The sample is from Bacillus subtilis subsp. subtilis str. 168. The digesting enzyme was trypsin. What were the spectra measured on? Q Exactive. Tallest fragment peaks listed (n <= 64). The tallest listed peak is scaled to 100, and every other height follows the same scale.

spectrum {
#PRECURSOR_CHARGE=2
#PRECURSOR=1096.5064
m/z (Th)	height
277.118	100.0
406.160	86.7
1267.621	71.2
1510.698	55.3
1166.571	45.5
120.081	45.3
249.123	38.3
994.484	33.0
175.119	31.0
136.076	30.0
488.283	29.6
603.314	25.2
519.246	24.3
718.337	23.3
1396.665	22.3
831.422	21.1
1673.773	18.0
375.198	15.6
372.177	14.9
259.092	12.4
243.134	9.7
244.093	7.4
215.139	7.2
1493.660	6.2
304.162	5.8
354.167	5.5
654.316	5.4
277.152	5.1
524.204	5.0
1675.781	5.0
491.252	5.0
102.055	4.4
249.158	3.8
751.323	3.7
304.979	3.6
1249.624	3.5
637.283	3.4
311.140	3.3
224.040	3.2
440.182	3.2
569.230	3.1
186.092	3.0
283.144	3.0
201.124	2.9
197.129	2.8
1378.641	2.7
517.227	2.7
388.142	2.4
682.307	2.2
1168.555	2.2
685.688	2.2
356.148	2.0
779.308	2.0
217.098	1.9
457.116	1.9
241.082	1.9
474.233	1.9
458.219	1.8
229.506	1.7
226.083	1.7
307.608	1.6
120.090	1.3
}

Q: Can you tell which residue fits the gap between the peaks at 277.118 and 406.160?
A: The observed gap, 129.042, agrees with the residue mass of glutamate (E), 129.043.

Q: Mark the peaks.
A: y_1 = 175.119, y_2 = 304.162, y_3 = 375.198, y_4 = 488.283, y_5 = 603.314, y_6 = 718.337, y_7 = 831.422, y_8 = 994.484, y_10 = 1166.571, y_11 = 1267.621, y_12 = 1396.665, y_13 = 1510.698, y_14 = 1673.773, b_2 = 277.118, b_3 = 406.160, b_4 = 519.246, b_5 = 682.307, y_12-H2O = 1378.641, a_2 = 249.123, a_4 = 491.252, a_5 = 654.316, internal EL-CO = 215.139, internal NE-H2O = 226.083, internal EE-H2O = 241.082, internal EL = 243.134, internal NE = 244.093, internal EE = 259.092, internal EEL-H2O = 354.167, internal EEL = 372.177, imm. E = 102.055, imm. F = 120.081, imm. Y = 136.076

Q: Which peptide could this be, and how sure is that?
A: FEELYNETATYIDDLAER (very high)